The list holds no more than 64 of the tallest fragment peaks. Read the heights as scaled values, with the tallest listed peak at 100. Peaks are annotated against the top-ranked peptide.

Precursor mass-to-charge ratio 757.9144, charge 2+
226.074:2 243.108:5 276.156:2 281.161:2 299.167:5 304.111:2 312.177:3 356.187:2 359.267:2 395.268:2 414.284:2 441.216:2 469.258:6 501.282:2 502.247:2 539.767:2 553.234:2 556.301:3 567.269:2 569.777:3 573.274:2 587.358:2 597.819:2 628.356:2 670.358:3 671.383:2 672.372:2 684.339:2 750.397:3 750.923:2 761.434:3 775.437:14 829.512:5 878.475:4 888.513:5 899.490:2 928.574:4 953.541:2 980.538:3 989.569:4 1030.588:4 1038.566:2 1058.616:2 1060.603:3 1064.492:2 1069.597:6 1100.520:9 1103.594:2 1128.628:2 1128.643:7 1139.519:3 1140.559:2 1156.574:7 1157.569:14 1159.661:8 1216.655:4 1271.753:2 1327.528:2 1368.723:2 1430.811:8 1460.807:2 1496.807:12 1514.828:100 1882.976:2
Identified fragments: 281.161 = b3-H2O, 299.167 = b3, 359.267 = y3, 1069.597 = y9, 1139.519 = b10-NH3, 1156.574 = b10, 1216.655 = y10, 1368.723 = b12, 1514.828 = precursor
Match: QGIFPITYVDVIK and a sodium ion in place of a proton (+21.982 Da), position not fixed by the fragments (25%)
Neutral mass: 1513.814 Da

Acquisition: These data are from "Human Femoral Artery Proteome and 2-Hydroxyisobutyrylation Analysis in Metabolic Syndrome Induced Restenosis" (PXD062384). The sample was obtained from Homo sapiens. The peptides result from digestion with trypsin. Source instrument: timsTOF Pro. Multiply charged fragments may be listed at their singly charged m/z, since the data were charge-deconvoluted.